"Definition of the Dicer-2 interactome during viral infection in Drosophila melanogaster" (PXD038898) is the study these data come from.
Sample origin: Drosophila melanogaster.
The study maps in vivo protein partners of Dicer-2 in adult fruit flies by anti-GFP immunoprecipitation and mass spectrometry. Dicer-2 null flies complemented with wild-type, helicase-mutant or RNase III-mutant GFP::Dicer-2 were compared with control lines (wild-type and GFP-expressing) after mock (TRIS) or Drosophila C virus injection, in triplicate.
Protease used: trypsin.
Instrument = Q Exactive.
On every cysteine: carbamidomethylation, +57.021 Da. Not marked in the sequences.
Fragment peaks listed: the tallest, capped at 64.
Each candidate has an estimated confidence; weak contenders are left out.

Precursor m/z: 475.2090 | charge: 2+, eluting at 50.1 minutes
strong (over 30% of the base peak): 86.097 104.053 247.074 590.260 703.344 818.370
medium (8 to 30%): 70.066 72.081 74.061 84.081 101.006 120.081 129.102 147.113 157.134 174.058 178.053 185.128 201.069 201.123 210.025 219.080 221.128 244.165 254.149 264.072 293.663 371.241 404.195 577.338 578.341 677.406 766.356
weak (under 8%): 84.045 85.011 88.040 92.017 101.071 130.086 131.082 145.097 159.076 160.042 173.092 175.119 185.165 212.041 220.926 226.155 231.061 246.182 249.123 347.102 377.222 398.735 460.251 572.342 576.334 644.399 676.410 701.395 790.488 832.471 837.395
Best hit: MDLGECPK
Reliability: firm
Molecular formula: C38H64N10O14S2
Bonds covered: 6 of 7
From protein: Putative RNA-binding protein Alsin2 (Alsin2, Q9VVI1)
Residues: 59-66
Species: Drosophila melanogaster
Precursor neutral mass: 948.403 Da
Stretches of unproven order: G4-E5
Peak assignments: imm(P) (70.066); imm(E-H2O) (84.045); imm(K-NH3) (84.081); imm(L/I) (86.097); imm(D) (88.040); imm(M) (104.053); y1-H2O (129.102); y1-NH3 (130.086); y1 (147.113); a2 (219.080); y2-H2O (226.155); y2 (244.165); b2 (247.074); internal GEC (347.102); y3 (404.195); y5 (590.260); y6 (703.344); y7 (818.370)